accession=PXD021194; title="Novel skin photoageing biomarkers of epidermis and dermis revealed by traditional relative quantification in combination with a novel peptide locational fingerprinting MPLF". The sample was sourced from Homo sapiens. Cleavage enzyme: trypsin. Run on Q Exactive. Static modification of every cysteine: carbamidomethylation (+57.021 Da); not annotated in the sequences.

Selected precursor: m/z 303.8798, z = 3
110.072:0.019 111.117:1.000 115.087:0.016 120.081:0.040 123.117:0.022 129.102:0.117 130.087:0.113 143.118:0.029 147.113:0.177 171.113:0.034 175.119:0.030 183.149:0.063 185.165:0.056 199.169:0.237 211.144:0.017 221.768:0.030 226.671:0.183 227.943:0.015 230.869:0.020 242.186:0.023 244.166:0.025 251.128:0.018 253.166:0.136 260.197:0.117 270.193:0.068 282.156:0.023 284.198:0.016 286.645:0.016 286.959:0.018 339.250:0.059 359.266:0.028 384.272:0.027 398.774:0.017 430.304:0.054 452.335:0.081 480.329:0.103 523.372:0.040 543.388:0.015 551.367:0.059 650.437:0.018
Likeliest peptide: LRPIAVIK
Chance of being right: 0.99
Mods: none | Molecular formula: C43H80N12O9 | Theoretical neutral mass: 908.6171 Da | Precursor mass error: +0.5 ppm | Matched intensity: 40% | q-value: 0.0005 | Protein match: RNA-splicing ligase RtcB homolog (RTCB, Q9Y3I0) | Position in protein: 497-504
What each peak is: {"147.113": "y1", "253.166": "b2-NH3", "129.102": "y1-H2O", "260.197": "y2", "130.087": "y1-NH3", "480.329": "b4", "452.335": "a4", "270.193": "b2", "339.250": "a3", "551.367": "b5", "430.304": "y4", "523.372": "a5", "175.119": "b3-H2O^2", "359.266": "y3", "242.186": "y2-H2O", "650.437": "b6", "398.774": "y7^2", "284.198": "internal IAV", "543.388": "y5"}